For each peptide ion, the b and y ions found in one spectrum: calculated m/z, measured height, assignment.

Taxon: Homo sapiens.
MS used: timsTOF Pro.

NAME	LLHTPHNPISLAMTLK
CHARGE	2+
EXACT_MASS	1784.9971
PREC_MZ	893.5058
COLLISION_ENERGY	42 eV
  m/z (Th)  abundance annotation
  361.2445         86         y3
  364.2343        100         b3
  465.2820         49         b4
  699.3937         56         b6
 1087.6180         81        y10
 1321.7296         29        y12
 1422.7773         44        y13

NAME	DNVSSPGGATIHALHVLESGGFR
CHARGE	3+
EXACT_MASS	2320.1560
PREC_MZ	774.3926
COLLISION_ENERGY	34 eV
  m/z (Th)  abundance annotation
  230.0771         89         b2
  329.1456         53         b3
  416.1776         29         b4
  501.2618         59       y9++
  503.2096         60         b5
  523.2623         33         y5
  593.3224         78      y11++
  652.3049         26         y6
  661.8518         42      y12++
  718.3939         46      y13++
  729.3602         34      b15++
  765.3890         61         y7
  768.9177         33      y14++
  785.3424         85         b9
  804.4363         41      y15++
  832.9470         47      y16++
  861.4577         77      y17++
  864.4574         36         y8
  886.3901         37        b10
  909.9841        100      y18++
  953.5001         48      y19++
  997.0161         50      y20++
  999.4742         28        b11
 1001.5163         31         y9
 1046.5503         54      y21++
 1103.5718         24      y22++
 1114.6003         26        y10
 1185.6375         19        y11
 1322.6964         14        y12

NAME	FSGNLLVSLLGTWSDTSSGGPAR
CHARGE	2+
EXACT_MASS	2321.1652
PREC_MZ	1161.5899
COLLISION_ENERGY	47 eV
  m/z (Th)  abundance annotation
  406.1721         50         b4
  457.2518        100         y5
  519.2562         41         b5
  631.3158         29         y7
  632.3402         63         b6
  731.4086         85         b7
  818.4407         36         b8
  847.3904         44         y9
  931.5247         45         b9
  934.4225         19        y10
 1044.6088         36        b10
 1120.5018         53        y11
 1221.5494         40        y12
 1278.5709         49        y13
 1391.6550         35        y14
 1504.7390         56        y15
 1591.7711         33        y16

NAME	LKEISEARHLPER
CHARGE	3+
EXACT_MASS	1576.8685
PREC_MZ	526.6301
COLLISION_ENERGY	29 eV
  m/z (Th)  abundance annotation
  286.1761         61       b5++
  326.1823         76       y5++
  371.2289         65         b3
  401.2143         42         y3
  514.2984        100         y4
  547.7887         61       y9++
  604.3307         59      y10++
  651.3573         36         y5
  732.8995         54      y12++
 1094.5702         59         y9
 1207.6542         26        y10

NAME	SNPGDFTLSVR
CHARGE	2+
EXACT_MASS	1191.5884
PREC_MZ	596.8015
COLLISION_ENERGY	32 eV
  m/z (Th)  abundance annotation
  361.2194         39         y3
  474.3035        100         y4
  575.3511         51         y5
  722.4196         36         y6
  837.4465         35         y7
  894.4680         49         y8
  991.5208         61         y9

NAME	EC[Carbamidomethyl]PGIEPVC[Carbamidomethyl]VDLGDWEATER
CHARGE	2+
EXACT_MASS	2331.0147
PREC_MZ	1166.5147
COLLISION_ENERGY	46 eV
  m/z (Th)  abundance annotation
  405.2092         41         y3
  444.1548        100         b4
  557.2388         79         b5
  783.3342         52         b7
 1256.5286         59        b11
 1290.5961         74        y11

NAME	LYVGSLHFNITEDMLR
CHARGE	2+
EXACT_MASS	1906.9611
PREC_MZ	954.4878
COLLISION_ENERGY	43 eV
  m/z (Th)  abundance annotation
  277.1547         92         b2
  419.2435         96         y3
  633.3607         77         b6
  663.3130         98         y5
  764.3607         22         y6
  770.4196         97         b7
  877.4448         77         y7
  991.4877        100         y8
 1138.5562         24         y9
 1144.6150         59        b10
 1275.6150         53        y10
 1489.7322         77        b13

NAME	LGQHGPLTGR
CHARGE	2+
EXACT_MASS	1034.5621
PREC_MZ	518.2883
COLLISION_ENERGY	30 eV
  m/z (Th)  abundance annotation
  333.1881         32         y3
  493.2518         45         b5
  543.3250         25         y5
  600.3464         38         y6
  737.4053        100         y7
  804.4363         42         b8
  922.4854         33         y9

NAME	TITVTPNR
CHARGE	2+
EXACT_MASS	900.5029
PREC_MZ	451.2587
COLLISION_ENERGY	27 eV
  m/z (Th)  abundance annotation
  316.1867         19         b3
  386.2146         20         y3
  487.2623         44         y4
  586.3307         37         y5
  687.3784        100         y6

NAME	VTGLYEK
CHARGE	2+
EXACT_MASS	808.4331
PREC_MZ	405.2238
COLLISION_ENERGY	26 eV
  m/z (Th)  abundance annotation
  258.1448          6         b3
  276.1554         16         y2
  439.2187         51         y3
  534.2922          4         b5
  552.3028         15         y4
  609.3243         61         y5
  710.3719        100         y6

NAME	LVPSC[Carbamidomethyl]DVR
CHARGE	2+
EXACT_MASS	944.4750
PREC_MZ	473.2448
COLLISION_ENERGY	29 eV
  m/z (Th)  abundance annotation
  274.1874         70         y2
  389.2143         47         y3
  549.2449         38         y4
  636.2770         42         y5
  733.3298        100         y6
  832.3982         48         y7

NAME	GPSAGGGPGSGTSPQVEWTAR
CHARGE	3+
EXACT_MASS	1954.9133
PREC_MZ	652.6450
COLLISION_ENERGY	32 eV
  m/z (Th)  abundance annotation
  313.1506         34         b4
  427.1936         49         b6
  484.2150         52         b7
  493.7563        100       y8++
  533.2831         27         y4
  662.3256         58         y5
  761.3940         59         y6
  883.3904         28        b12
  970.4225         52        b13
  986.5054         53         y8
 1073.5375         43         y9
 1294.6022         35        b16

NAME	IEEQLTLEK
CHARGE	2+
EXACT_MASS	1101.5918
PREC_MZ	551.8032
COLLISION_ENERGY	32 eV
  m/z (Th)  abundance annotation
  243.1339         44         b2
  276.1554         96         y2
  372.1765         34         b3
  389.2395         73         y3
  490.2871         64         y4
  500.2351         35         b4
  603.3712         62         y5
  613.3192         30         b5
  714.3668         24         b6
  731.4298         45         y6
  860.4724         69         y7
  989.5150        100         y8